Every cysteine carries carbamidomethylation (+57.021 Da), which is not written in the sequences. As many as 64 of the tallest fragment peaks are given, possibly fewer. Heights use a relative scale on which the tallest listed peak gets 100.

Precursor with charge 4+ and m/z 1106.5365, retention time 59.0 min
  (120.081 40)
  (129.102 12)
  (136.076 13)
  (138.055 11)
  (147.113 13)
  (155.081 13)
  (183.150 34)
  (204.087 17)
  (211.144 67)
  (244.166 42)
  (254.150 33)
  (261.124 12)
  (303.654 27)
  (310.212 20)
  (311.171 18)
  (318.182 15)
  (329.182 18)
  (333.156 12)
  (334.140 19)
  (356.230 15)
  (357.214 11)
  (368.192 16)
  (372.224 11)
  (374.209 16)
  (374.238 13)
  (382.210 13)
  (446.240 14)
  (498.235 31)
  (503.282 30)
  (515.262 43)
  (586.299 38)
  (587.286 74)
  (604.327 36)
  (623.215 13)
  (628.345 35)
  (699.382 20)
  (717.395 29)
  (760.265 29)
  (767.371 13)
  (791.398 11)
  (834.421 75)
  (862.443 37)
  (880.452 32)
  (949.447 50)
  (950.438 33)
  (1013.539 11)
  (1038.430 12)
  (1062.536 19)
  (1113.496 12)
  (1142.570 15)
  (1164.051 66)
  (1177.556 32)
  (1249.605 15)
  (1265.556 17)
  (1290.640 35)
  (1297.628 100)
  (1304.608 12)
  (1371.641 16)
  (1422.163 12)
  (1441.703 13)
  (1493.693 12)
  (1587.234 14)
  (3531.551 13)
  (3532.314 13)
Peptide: ASIGAGFIYPLVGTM(+15.99)STM(+15.99)PGLPTRPCFYDIDLDTETEQVK
Certainty: 0.90
PTMs: oxidation on M15 and oxidation on M18
Chemical formula: C196H304N46O64S3
Backbone bonds with an ion: 14 of 39
Organism: Homo sapiens
Precursor neutral mass: 4422.117 Da
Order not fixed by the main ion series: A1-G4, A5-I8, P10-M18, P19-L21, P22-D29, T34-E35, Q38-V39
Labelled peaks:
1297.628 y22^2
834.421 y7
211.144 internal-PL
1164.051 y19^2
949.447 y8
244.166 a3
120.081 Imm-F
586.299 b7-18
862.443 b9-18
604.327 y5
1290.640 y11
183.150 internal-PL-28
254.150 b3-18
1177.556 y10
880.452 b9
503.282 y4
717.395 b8
699.382 b8-18
310.212 internal-PLV
1062.536 y9
329.182 b4
311.171 b4-18
374.209 internal-IYP
356.230 y3-18
318.182 internal-GFI
374.238 y3
136.076 Imm-Y
147.113 y1
155.081 internal-PG
382.210 b5-18
129.102 y1-18
333.156 internal-GAGF
261.124 internal-YP
357.214 y3-17

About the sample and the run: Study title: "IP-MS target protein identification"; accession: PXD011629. Recorded for this sample: material: SDS-PAGE gel band of immunoprecipitate; treatment: immunoprecipitation with monoclonal antibody; extract: antibody pull-down, in-gel digest. enzyme=trypsin. The fragments were produced by HCD.